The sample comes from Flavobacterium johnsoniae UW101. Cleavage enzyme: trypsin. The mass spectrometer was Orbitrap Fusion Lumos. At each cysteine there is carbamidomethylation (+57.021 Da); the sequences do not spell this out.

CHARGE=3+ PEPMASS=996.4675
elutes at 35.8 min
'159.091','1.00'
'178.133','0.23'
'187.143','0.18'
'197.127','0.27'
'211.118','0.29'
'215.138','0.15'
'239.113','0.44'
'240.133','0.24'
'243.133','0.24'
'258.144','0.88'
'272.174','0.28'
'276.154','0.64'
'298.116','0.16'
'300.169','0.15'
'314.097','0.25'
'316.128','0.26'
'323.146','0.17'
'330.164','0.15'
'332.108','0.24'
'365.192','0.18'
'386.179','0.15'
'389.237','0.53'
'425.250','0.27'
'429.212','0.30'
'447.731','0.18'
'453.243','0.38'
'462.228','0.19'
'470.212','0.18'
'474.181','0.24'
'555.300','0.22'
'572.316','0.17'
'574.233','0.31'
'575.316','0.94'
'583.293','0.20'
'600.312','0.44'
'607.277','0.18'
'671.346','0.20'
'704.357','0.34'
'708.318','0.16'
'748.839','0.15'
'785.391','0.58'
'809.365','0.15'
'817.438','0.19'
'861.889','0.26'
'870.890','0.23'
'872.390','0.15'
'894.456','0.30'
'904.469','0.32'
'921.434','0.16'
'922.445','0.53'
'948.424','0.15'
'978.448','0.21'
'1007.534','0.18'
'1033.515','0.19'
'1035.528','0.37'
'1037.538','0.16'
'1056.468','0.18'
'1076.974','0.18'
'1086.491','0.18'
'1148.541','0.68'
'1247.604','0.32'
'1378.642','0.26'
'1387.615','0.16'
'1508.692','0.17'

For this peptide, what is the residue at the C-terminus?
K (lysine).

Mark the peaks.
276.154 y2, 389.237 y3, 575.316 y4, 704.357 y5, 817.438 y6, 904.469 y7, 1033.515 y8, 1148.541 y9, 1247.604 y10, 1378.642 y11, 215.138 b2, 453.243 b4, 600.312 b5, 671.346 b6, 785.391 b7, 922.445 b8, 1035.528 b9, 1508.692 b13, 870.890 b15++, 258.144 y2-H2O, 197.127 b2-H2O, 861.889 b15-H2O++, 1076.974 b19-H2O++, 187.143 a2, 425.250 a4, 572.316 a5, 894.456 a8, 1007.534 a9, 211.118 int TH-CO, 239.113 int TH, 243.133 int IE, 272.174 int WI-CO, 298.116 int EW-H2O, 300.169 int WI, 314.097 int DDT-H2O, 316.128 int EW, 323.146 int ANH, 330.164 int ESI, 332.108 int DDT, 365.192 int NHL, 386.179 int THF, 429.212 int IEW, 470.212 int HFAN, 474.181 int KDDD, 159.091 imm. W

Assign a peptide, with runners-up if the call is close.
ITTHFANHLKDDDTMVDESIEWIEK, 0.99

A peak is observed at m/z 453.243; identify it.
The annotation at m/z 453.243 is b4, which stands for the first 4 residues (ITTH), charge 1+.

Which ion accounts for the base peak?
The ion observed at m/z 159.091 is imm. W. It represents the immonium ion of tryptophan.

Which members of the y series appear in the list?
y2, y3, y4, y5, y6, y7, y8, y9, y10 and y11.